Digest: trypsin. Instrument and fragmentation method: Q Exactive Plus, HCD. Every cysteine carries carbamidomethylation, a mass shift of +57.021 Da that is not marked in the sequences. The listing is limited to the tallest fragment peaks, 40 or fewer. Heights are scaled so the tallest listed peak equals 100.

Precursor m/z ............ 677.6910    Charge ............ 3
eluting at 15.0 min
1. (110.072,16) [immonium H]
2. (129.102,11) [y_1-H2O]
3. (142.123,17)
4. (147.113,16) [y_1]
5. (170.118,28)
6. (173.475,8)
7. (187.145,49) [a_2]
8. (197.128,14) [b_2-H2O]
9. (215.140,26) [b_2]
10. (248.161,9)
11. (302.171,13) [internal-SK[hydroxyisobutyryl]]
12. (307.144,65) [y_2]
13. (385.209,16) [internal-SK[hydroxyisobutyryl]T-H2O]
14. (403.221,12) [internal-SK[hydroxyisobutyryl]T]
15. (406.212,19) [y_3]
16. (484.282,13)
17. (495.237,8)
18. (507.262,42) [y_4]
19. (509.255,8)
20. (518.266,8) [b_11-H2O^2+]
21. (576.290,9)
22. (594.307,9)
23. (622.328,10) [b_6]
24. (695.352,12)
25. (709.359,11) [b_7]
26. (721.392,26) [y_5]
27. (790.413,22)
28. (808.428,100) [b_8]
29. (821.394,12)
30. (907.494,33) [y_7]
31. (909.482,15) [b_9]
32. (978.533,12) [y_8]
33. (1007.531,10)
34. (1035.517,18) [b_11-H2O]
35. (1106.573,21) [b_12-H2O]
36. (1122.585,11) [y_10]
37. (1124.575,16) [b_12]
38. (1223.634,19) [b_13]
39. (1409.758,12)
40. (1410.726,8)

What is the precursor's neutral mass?
2030.051 Da. Working: subtract the proton mass 1.00728 from the m/z, then multiply by 3.

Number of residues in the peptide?
The peptide is 19 residues long.

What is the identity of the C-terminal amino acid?
K, lysine.

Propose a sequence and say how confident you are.
ITAAQHSVTGSAVSK[hydroxyisobutyryl]TVCK
Certainty: 0.90

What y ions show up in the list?
y1, y2, y3, y4, y5, y7, y8 and y10.

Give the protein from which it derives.
Phosphatidylinositol-binding clathrin assembly protein (Picalm, Q7M6Y3), residues 10 to 28.